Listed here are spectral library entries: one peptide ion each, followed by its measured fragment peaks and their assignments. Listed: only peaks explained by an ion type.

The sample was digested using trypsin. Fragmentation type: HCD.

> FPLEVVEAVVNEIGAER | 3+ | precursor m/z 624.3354
158.092; 14.6 "y1-NH3+"
175.118; 72.0 "y1+"
245.128; 11.0 "b2+"
287.134; 14.2 "y2-NH3+"
300.153; 23.5 "internal VEA"
328.186; 14.4 "internal EVV"
340.186; 46.5 "internal PLE"
342.201; 11.2 "internal LEV"
343.161; 10.2 "internal VNE"
375.199; 10.8 "y3+"
415.191; 14.1 "y4-NH3+"
432.218; 100.0 "y4+"
439.254; 46.3 "internal PLEV"
487.254; 20.0 "b4+"
538.322; 14.8 "internal PLEVV"
545.303; 62.6 "y5+"
586.322; 18.6 "b5+"
674.343; 23.2 "y6+"
685.388; 12.3 "b6+"
771.365; 11.0 "y7-NH3+"
788.389; 60.5 "y7+"
814.434; 16.5 "b7+"
885.468; 17.6 "b8+"
887.455; 25.5 "y8+"
Posterior probability: 0.99

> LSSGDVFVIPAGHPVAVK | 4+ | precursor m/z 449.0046
129.102; 66.4 "y1-H2O+"
130.086; 67.7 "y1-NH3+"
147.113; 81.5 "y1+"
173.128; 36.7 "a2+"
201.123; 24.4 "b2+"
226.118; 100.0 "internal PAG"
246.181; 26.2 "y2+"
260.088; 35.4 "internal SGD"
266.125; 21.4 "internal AGH"
268.165; 66.0 "internal PVA"
317.218; 28.1 "y3+"
339.203; 22.5 "internal IPAG"
347.120; 33.6 "internal SSGD"
363.177; 63.7 "internal PAGH"
367.234; 21.5 "internal PVAV"
389.731; 13.4 "y8++"
438.258; 69.7 "y9++"
442.194; 14.5 "b5-H2O+"
460.204; 13.4 "b5+"
513.339; 86.7 "y5+"
707.423; 21.9 "y7+"
778.457; 28.5 "y8+"
875.507; 21.6 "y9+"
Posterior probability: 0.99

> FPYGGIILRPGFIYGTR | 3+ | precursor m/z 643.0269
136.075; 100.0 "imm. Y"
155.081; 8.6 "internal PG"
158.092; 21.4 "y1-NH3+"
159.076; 11.5 "internal GT"
175.119; 59.7 "y1+"
199.180; 32.9 "internal II-CO"
217.133; 37.1 "a2+"
221.091; 10.5 "internal YG"
227.175; 15.0 "internal II"
228.133; 23.9 "internal GGI"
233.128; 69.0 "internal PY-CO"
245.128; 18.2 "b2+"
261.123; 11.8 "internal PY"
278.113; 19.8 "internal YGG"
341.218; 11.9 "internal GGII"
391.198; 11.1 "internal YGGI"
646.876; 13.0 "y11++"
703.419; 8.0 "y12++"
731.926; 12.5 "y13++"
760.440; 95.8 "y14++"
841.971; 96.9 "y15++"
890.498; 18.5 "y16++"
910.476; 55.4 "y8+"
1049.552; 14.7 "y9-NH3+"
1162.633; 14.6 "y10-NH3+"
1275.720; 9.8 "y11-NH3+"
Posterior probability: 0.99

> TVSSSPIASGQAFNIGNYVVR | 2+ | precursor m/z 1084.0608
158.092; 13.8 "y1-NH3+"
171.148; 11.2 "internal VV-CO"
173.128; 100.0 "a2+"
175.119; 84.3 "y1+"
183.113; 12.9 "b2-H2O+"
183.149; 72.6 "internal PI-CO"
185.091; 12.5 "internal SP"
186.087; 18.8 "internal GQ"
199.144; 11.1 "internal VV"
200.139; 16.9 "internal NI-CO"
201.124; 66.2 "b2+"
211.144; 53.6 "internal PI"
228.134; 19.7 "internal NI"
270.144; 16.3 "b3-H2O+"
274.187; 14.5 "y2+"
280.166; 15.5 "internal SPI-H2O"
282.181; 34.5 "internal PIA"
288.155; 13.9 "b3+"
298.175; 14.6 "internal SPI"
335.135; 11.1 "internal GNY"
344.159; 12.7 "internal ASGQ"
369.215; 13.1 "internal SPIA"
373.254; 11.1 "y3+"
432.221; 15.1 "internal FNIG"
707.383; 47.4 "y6+"
820.469; 15.2 "y7+"
934.513; 21.5 "y8+"
1081.569; 30.8 "y9+"
1152.625; 27.3 "y10+"
1337.693; 48.8 "y12+"
1424.726; 74.8 "y13+"
1495.762; 61.7 "y14+"
1608.846; 12.9 "y15+"
1705.906; 55.5 "y16+"
Posterior probability: 0.99

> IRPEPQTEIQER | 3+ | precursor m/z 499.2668
70.066; 100.0 "imm. P"
74.061; 12.5 "imm. T"
84.045; 59.8 "imm. E-H2O"
86.097; 72.1 "imm. L/I"
101.071; 24.1 "imm. Q"
102.055; 28.7 "imm. E"
112.087; 8.2 "imm. R-NH3"
127.087; 10.0 "b2-NH3++"
158.092; 10.3 "y1-NH3+"
175.119; 30.5 "y1+"
199.108; 6.3 "internal PE-CO"
213.088; 3.2 "internal TE-H2O"
226.119; 9.0 "internal PQ"
227.102; 6.3 "internal PE"
231.097; 5.1 "internal TE"
240.098; 6.1 "internal QE-H2O"
253.166; 31.2 "b2-NH3+"
258.108; 5.3 "internal QE"
270.192; 14.6 "b2+"
304.161; 5.3 "y2+"
415.190; 5.2 "y3-NH3+"
432.220; 9.8 "y3+"
468.294; 8.2 "a4+"
496.288; 27.6 "b4+"
545.306; 18.2 "y4+"
674.350; 9.9 "y5+"
775.397; 8.7 "y6+"
Posterior probability: 0.99

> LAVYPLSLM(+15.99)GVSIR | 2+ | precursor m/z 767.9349
136.076; 56.5 "imm. Y"
157.133; 25.7 "a2+"
158.092; 8.1 "y1-NH3+"
175.119; 30.2 "y1+"
185.128; 100.0 "b2+"
284.197; 28.8 "b3+"
298.176; 6.4 "internal PLS"
531.325; 10.6 "y5+"
614.360; 5.9 "y6-CH4SO+"
814.479; 21.2 "y8-CH4SO+"
878.474; 13.0 "y8+"
1024.614; 69.3 "y10-CH4SO+"
1088.609; 17.5 "y10+"
1187.675; 11.6 "y11-CH4SO+"
Posterior probability: 0.99